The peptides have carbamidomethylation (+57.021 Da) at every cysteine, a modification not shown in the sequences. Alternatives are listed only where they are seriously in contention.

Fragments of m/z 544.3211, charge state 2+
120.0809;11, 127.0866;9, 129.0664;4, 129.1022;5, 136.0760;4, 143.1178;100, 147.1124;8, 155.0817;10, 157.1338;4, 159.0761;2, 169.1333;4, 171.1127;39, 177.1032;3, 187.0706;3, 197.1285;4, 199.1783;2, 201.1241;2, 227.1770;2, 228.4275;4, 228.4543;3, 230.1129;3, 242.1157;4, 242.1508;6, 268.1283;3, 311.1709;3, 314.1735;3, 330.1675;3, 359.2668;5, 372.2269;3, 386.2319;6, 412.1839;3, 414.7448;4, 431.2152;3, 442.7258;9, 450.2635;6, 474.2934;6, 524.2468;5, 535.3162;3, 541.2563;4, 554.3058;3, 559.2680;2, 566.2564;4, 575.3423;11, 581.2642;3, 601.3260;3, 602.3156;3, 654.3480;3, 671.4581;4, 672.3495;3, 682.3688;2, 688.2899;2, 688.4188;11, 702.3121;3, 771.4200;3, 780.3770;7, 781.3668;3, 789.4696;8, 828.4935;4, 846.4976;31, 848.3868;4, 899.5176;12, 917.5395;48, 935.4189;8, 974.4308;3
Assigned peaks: [(129.0664, "int. AG"), (129.1022, "y1-H2O"), (143.1178, "a2"), (147.1124, "y1"), (159.0761, "int. GT"), (171.1127, "b2"), (230.1129, "int. AGT"), (242.1508, "b3"), (330.1675, "int. LTD"), (359.2668, "y3"), (386.2319, "y7-H2O(2+)"), (414.7448, "y8-H2O(2+)"), (431.2152, "int. TLTD"), (450.2635, "y9-H2O(2+)"), (474.2934, "y4"), (535.3162, "prec-H2O(2+)"), (575.3423, "y5"), (688.4188, "y6"), (789.4696, "y7"), (828.4935, "y8-H2O"), (846.4976, "y8"), (899.5176, "y9-H2O"), (917.5395, "y9")]
Rank 1: GIAGTLTDLVK, very strong
Calculated mass: 1086.6285 Da
Matched intensity: 66%
Backbone bonds with an ion: 8 of 10
Species: Rattus norvegicus
Precursor neutral mass: 1086.628 Da
Order not shown by the fragments: G1-I2, L9-V10

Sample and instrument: Source species: Rattus norvegicus. The sample: material: decellularized polycaprolactone fiber reinforced biotube. Enzymatic digestion was performed using trypsin. Instrument used: Orbitrap Fusion. Fragmentation used: HCD.